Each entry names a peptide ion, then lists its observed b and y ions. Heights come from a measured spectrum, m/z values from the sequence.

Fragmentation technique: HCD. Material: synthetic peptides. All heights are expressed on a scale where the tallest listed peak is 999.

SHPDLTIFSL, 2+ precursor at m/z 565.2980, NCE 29
[132.102]=290 = y1; [219.134]=999 = y2; [225.098]=230 = b2; [366.202]=150 = y3; [382.701]=30 = b7^2;
[437.178]=40 = b4; [456.235]=50 = b8^2; [499.751]=60 = b9^2; [550.262]=130 = b5; [651.310]=340 = b6;
[764.394]=769 = b7; [905.498]=20 = y8; [911.462]=549 = b8; [998.494]=150 = b9

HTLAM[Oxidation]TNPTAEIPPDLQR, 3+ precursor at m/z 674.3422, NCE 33
[175.119]=120 = y1; [239.114]=60 = b2; [285.639]=60 = b5^2; [363.201]=220 = y6^2; [393.184]=70 = b7^2;
[416.262]=150 = y3; [423.235]=20 = b4; [492.234]=40 = b9^2; [531.289]=30 = y4; [570.270]=30 = b5;
[628.341]=190 = y5; [671.318]=30 = b6; [725.394]=999 = y6; [785.361]=260 = b7; [838.478]=100 = y7;
[967.521]=70 = y8; [1038.558]=110 = y9; [1183.541]=160 = b11; [1236.658]=20 = y11

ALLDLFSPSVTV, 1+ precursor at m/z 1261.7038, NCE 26
[413.239]=220 = b4; [502.287]=999 = y5; [526.324]=190 = b5; [589.319]=579 = y6; [673.392]=220 = b6;
[736.388]=100 = y7; [760.424]=599 = b7; [944.509]=140 = b9; [1043.577]=280 = b10; [1144.625]=220 = b11

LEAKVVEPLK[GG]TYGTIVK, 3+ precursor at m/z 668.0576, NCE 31
[147.113]=220 = y1; [243.134]=330 = b2; [246.181]=180 = y2; [314.171]=70 = b3; [359.265]=50 = y3;
[385.226]=40 = b7^2; [433.753]=140 = b8^2; [442.266]=80 = b4; [460.313]=40 = y4; [512.295]=190 = y8^2;
[517.334]=210 = y5; [541.334]=210 = b5; [568.837]=30 = y9^2; [617.364]=549 = y10^2; [640.403]=210 = b6;
[680.398]=340 = y6; [681.885]=20 = y11^2; [731.419]=20 = y12^2; [743.419]=20 = b12^2; [769.445]=609 = b7;
[780.953]=40 = y13^2; [781.445]=999 = y7; [845.001]=40 = y14^2; [866.498]=40 = b8; [880.519]=150 = y15^2;
[945.041]=50 = y16^2; [979.582]=240 = b9; [1023.583]=380 = y8; [1136.667]=70 = y9; [1233.720]=110 = y10;
[1362.763]=40 = y11

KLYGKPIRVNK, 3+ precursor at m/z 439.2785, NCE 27
[147.113]=70 = y1; [242.186]=60 = b2; [261.156]=20 = y2; [363.735]=270 = y6^2; [405.250]=30 = b3;
[427.782]=50 = y7^2; [456.293]=170 = y8^2; [462.271]=50 = b4; [516.325]=20 = y4; [537.825]=999 = y9^2;
[585.361]=160 = b10^2; [590.366]=100 = b5; [594.367]=999 = y10^2; [629.409]=30 = y5; [726.462]=579 = y6;
[911.578]=70 = y8

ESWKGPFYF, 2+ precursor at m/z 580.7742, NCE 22
[166.086]=999 = y1; [217.082]=50 = b2; [329.150]=639 = y2; [403.161]=30 = b3; [416.703]=30 = b7^2;
[472.737]=50 = y7^2; [476.218]=20 = y3; [498.235]=120 = b8^2; [531.256]=30 = b4; [573.271]=30 = y4;
[630.292]=180 = y5; [758.387]=120 = y6; [832.399]=360 = b7; [944.466]=210 = y7; [995.462]=410 = b8;
[1031.499]=40 = y8

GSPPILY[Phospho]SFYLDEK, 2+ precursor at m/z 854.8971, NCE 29
[147.113]=20 = y1; [276.155]=40 = y2; [391.182]=20 = y3; [504.266]=20 = y4; [734.344]=60 = y11^2;
[782.870]=999 = y12^2; [901.430]=30 = y7; [1144.460]=50 = y8; [1257.544]=70 = y9; [1370.628]=10 = y10;
[1467.681]=100 = y11

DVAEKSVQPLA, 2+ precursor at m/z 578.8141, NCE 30
[203.139]=140 = y2; [215.103]=579 = b2; [286.140]=150 = b3; [300.192]=999 = y3; [415.182]=100 = b4;
[428.250]=60 = y4; [429.222]=260 = b8^2; [477.748]=260 = b9^2; [534.290]=30 = b10^2; [543.277]=80 = b5;
[630.309]=80 = b6; [729.378]=140 = b7; [742.446]=90 = y7; [857.436]=729 = b8; [871.488]=70 = y8;
[942.525]=220 = y9